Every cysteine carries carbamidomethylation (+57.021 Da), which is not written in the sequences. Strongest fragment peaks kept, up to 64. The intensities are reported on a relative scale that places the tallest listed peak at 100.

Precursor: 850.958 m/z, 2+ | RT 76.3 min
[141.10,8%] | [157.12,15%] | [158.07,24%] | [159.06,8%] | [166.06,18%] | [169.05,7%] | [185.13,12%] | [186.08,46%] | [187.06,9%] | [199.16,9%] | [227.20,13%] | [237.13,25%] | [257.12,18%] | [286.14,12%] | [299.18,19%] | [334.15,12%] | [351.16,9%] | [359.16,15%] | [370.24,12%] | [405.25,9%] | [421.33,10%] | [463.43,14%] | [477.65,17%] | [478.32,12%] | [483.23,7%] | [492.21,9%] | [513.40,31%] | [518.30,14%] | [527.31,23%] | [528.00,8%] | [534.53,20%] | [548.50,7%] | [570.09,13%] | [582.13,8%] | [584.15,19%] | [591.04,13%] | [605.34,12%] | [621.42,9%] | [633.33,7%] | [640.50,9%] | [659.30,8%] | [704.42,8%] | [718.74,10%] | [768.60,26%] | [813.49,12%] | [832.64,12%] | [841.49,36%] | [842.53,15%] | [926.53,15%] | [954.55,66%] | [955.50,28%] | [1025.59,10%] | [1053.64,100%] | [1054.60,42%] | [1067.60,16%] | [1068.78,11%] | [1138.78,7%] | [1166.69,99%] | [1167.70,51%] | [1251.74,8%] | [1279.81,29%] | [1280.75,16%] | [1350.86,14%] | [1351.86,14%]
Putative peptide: VGEFEAAHLVILANAF 99%
Modified residues: none
Elemental formula: C80H121N19O22
Calculated monoisotopic mass: 1699.8934 Da
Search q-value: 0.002
Cleavage: one end was not made by the enzyme
Stretches of unproven order: V1-G2, F4-A6
Matched peaks:
- b10, 1053.64
- b11, 1166.69
- b9, 954.55
- b11 isotope, 1167.70
- b10 isotope, 1054.60
- b8, 841.49
- b12, 1279.81
- b9 isotope, 955.50
- b15^2+, 768.60
- y2, 237.13
- b10^2+, 527.31
- y1, 166.06
- b12 isotope, 1280.75
- b2, 157.12
- a9, 926.53
- b8 isotope, 842.53
- b13, 1350.86
- y5-NH3, 518.30
- b13 isotope, 1351.86
- b3, 286.14
- y3-NH3, 334.15
- a8, 813.49
- a6, 605.34
- a10, 1025.59
- b8^2+, 421.33
- b12^2+, 640.50
- a4 or y4-NH3, 405.25
- y3, 351.16
- y12-NH3 or a12, 1251.74
- b7, 704.42
- a11, 1138.78
- b6, 633.33

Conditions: Taxon: Trypanosoma brucei. The sample: strain: procyclic form 29-13; material: mitochondrial extract; extract: streptavidin pulldown of biotinylated proteins; genotype: RESC6-TurboID, RESC14 RNAi. The proteins had been digested by trypsin. Run on Orbitrap Fusion Lumos, fragmented with HCD. Low-resolution MS/MS; allow 0.5 m/z on fragment masses.